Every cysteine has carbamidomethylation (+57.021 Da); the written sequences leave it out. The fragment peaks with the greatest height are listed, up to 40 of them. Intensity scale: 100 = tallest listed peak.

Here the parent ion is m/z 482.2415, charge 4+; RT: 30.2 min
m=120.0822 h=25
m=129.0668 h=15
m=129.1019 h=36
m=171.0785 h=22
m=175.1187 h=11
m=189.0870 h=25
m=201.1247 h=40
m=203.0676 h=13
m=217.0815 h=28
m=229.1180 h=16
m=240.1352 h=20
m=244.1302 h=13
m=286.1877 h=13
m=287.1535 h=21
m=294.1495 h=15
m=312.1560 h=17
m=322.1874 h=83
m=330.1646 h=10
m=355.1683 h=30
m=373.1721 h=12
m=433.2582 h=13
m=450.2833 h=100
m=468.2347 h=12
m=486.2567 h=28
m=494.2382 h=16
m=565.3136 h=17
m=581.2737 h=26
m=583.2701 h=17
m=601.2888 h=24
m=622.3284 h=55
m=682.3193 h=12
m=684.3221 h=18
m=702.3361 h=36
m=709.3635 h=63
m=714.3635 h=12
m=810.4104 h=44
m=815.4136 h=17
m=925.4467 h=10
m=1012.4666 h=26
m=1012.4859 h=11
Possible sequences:
1. TDLEKDIVSDTSGDFRK (confident, 99%)
Explained intensity: 66%; Protein match: Annexin (ICE2, A0A5F9DEV8); Position in protein: 153-169; Species: Oryctolagus cuniculus; Stretches of unproven order: T1-D2, E4-D6, F15-K17
Explained peaks:
  120.08 Imm-F
  129.10 y1-H2O
  189.09 a2
  201.12 internal DL-CO
  203.07 internal SD
  217.08 b2
  229.12 internal DL
  244.13 internal KD
  286.19 y2-NH3
  312.16 b3-H2O
  330.16 b3
  373.17 internal EKD
  433.26 y3-NH3
  450.28 y3
  486.26 internal DLEK
  565.31 y4
  622.33 y5
  684.32 b6-H2O
  702.34 b6
  709.36 y6
  810.41 y7
  815.41 b7
  925.45 y8
  1012.47 y9

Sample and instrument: Species sampled: Oryctolagus cuniculus cuniculus. The sample: strain: paternal line R; material: spermatozoa. Protease: trypsin. Note that the instrument was TripleTOF 5600.